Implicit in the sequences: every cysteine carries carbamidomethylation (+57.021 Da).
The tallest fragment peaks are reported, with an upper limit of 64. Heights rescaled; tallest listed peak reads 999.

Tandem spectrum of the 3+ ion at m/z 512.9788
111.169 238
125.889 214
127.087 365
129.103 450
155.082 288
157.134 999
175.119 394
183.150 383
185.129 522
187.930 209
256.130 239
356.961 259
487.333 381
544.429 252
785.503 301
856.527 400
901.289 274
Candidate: IATGPLQANALALKR (confidence 0.90)
PTMs: none
Chemical formula: C68H121N21O19
Theoretical neutral mass: 1535.9148 Da
Mass error: -0.1 ppm
Share of listed intensity explained: 63%
Bonds covered: 5 of 14
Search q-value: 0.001
Neutral mass: 1535.915 Da
Order not shown by the fragments: I1-A2, T3-Q7, N9-L11, A12-K14
Ions assigned:
127.087	int GP-28
155.082	int GP
157.134	a2
175.119	y1
185.129	b2
256.130	int TGP
487.333	y4
785.503	y7
856.527	y8

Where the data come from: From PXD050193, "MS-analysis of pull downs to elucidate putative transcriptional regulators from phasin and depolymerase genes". The sample is from Cupriavidus necator H16. Sample conditions: strain: Re2058/pCB113 (derived from H16); material: promoter pull-down eluate from crude protein extract; medium: mineral salts medium with canola oil and urea; treatment: promoter DNA pull-down. Protease for the digest: trypsin. Instrument used: Q Exactive HF. Fragment m/z values are singly charged equivalents where a charge could be assigned, and as recorded otherwise.